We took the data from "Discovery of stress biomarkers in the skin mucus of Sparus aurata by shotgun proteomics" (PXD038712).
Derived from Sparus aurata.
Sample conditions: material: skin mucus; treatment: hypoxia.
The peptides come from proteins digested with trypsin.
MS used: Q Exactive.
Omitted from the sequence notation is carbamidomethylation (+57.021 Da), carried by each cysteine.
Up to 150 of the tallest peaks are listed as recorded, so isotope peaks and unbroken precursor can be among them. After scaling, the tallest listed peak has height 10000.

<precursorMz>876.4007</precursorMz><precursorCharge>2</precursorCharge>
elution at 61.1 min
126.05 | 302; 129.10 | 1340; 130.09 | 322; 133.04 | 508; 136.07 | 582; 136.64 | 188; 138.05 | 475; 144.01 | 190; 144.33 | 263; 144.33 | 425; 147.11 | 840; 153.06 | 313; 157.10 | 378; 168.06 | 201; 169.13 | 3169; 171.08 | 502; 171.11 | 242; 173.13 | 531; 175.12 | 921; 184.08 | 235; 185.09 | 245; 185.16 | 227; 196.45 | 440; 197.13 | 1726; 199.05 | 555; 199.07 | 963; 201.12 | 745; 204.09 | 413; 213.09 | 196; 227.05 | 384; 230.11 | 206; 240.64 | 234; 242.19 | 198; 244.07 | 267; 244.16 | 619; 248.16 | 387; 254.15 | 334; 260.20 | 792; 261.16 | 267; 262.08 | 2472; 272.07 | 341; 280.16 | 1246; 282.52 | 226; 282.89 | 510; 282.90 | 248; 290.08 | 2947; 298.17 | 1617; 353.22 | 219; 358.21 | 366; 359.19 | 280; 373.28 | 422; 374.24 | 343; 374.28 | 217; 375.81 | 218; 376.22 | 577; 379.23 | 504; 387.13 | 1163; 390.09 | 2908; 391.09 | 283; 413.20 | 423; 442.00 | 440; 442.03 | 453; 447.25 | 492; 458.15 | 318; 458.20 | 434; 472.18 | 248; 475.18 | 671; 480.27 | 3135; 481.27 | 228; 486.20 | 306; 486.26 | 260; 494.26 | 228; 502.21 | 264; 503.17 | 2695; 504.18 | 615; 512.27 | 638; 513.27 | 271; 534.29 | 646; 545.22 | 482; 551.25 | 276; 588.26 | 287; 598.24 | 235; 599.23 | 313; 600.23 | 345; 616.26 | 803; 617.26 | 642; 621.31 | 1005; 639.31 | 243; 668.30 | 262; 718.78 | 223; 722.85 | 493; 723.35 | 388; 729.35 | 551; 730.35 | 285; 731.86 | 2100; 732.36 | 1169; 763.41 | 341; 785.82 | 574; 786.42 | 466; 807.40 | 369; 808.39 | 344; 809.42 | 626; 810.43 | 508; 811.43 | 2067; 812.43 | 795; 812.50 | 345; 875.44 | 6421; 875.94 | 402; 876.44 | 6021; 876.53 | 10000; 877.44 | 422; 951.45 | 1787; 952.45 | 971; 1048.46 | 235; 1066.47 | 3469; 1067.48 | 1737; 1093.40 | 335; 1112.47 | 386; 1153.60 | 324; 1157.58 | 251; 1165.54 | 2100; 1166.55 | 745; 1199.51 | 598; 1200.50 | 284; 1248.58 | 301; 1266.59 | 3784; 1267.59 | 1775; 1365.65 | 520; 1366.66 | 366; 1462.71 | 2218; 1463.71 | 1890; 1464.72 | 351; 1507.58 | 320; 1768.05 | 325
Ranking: {"CEPVTVDGSWSSAQTK": "secure, 99%"}
Formula: C73H114N20O28S
Precursor error: +2.1 ppm
Matched intensity: 39%
Species: Sparus aurata
Precursor neutral mass: 1750.787 Da
Order taken from the database: C1-E2, G8-S9
Peaks accounted for:
- 1266.59: y12
- 1066.47: y10
- 290.08: b2
- 262.08: a2
- 1462.71: y14
- 731.86: y14^2
- 1165.54: y11
- 1463.71: y14 iso1
- 951.45: y9
- 1267.59: y12 iso1
- 1067.48: y10 iso1
- 298.17: int(PVT)
- 129.10: y1-H2O
- 280.16: int(PVT-H2O)
- 732.36: y14^2 iso1
- 387.13: b3
- 621.31: y6
- 952.45: y9 iso1
- 147.11: y1
- 1166.55: y11 iso1
- 534.29: y5
- 512.27: int(PVTVD)
- 376.22: y3
- 1365.65: y13
- 133.04: a1
- 722.85: y14-H2O^2
- 447.25: y4
- 458.20: a4
- 723.35: y14-H2O^2 iso1
- 248.16: y2
- 807.40: y7
- 358.21: y3-H2O
- 1366.66: y13 iso1
- 1464.72: y14 iso2
- 808.39: y7 iso1
- 272.07: b2-H2O
- 130.09: y1-NH3
- 486.20: b4
- 1248.58: y12-H2O
- 359.19: y3-NH3
- 513.27: int(PVTVD) iso1
- 668.30: b6-H2O
- 1048.46: y10-H2O